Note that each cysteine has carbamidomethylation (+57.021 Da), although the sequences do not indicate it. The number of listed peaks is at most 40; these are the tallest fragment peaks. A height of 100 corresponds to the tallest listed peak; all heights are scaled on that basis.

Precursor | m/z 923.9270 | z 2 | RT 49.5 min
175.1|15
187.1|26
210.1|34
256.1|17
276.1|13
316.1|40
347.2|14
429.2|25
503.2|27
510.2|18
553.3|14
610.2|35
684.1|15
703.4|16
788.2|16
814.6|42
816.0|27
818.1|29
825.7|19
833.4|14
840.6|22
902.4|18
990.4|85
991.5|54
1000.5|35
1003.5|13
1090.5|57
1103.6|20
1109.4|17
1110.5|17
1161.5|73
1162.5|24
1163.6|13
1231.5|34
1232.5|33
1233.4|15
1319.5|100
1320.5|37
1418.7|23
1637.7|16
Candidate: GEELVSAASTNYDAYTR
Confidence: very strong, 99%
Alternative assignments: none in contention
Mods: none | Molecular formula: C78H119N21O31 | Monoisotopic mass: 1845.8381 Da | Matched intensity: 43% | Backbone bonds with an ion: 11 of 16 | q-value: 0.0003 | Precursor neutral mass: 1845.839 Da
Peak identities: 1319.5: y12+, 1161.5: y10+, 1090.5: y9+, 316.1: b3+, 1320.5: y12+ M+1, 187.1: b2+, 429.2: b4+, 1162.5: y10+ M+1, 1418.7: y13+, 902.4: y7+, 510.2: b5-H2O+ or y4+, 788.2: y6+, 175.1: y1+, 1003.5: y8+, 276.1: y2+

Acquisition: Protein cleavage by trypsin. Acquisition details: instrument Orbitrap Fusion, fragmentation HCD. The fragment scans are low resolution (about ±0.5 m/z).